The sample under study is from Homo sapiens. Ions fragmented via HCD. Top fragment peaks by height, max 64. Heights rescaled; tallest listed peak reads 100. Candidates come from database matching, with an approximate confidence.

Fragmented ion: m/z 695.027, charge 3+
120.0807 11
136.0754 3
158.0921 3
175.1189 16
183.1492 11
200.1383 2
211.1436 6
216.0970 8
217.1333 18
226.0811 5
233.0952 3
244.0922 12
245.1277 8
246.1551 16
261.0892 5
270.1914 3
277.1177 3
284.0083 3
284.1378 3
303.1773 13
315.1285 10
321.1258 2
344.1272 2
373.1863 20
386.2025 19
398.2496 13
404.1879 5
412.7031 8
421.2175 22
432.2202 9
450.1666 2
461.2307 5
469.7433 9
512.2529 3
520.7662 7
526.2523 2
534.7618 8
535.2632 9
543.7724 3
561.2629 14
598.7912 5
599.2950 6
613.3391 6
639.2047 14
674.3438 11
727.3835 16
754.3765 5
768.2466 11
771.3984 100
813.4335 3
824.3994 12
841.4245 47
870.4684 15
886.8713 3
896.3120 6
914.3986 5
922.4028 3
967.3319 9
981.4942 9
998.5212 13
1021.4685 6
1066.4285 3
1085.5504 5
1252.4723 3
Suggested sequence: RIQTNNNPFQVPIEEQR (0.99)
PTMs: none
Molecular formula: C89H143N29O29
Monoisotopic mass: 2082.0606 Da
Bond coverage: 14 of 16
Protein match: Transcription factor p65 (RELA, Q04206)
Location: 133-149
Precursor neutral mass: 2082.059 Da
Residues whose order the peaks leave open: R1-I2, T4-N5
Fragment matches:
120.08: imm(F)
158.09: y1-NH3+
175.12: y1+
183.15: int PI-CO
211.14: int PI
216.10: int TN
217.13: int PF-CO
245.13: int PF
270.19: b2+
303.18: y2+
373.19: int PFQ
386.20: y6++
398.25: b3+
412.70: b7-NH3++
421.22: b7++
432.22: y3+
461.23: b8-NH3++
469.74: b8++
534.76: b9-NH3++
535.26: b9-NH3++ M+1
561.26: y4+
598.79: b10-NH3++
599.30: b10-NH3++ M+1
613.34: b5+
674.34: y5+
727.38: b6+
754.38: y6-NH3+
771.40: y6+
813.43: a7+
824.40: b7-NH3+
841.42: b7+
870.47: y7+
981.49: y8-NH3+
998.52: y8+
1085.55: b9+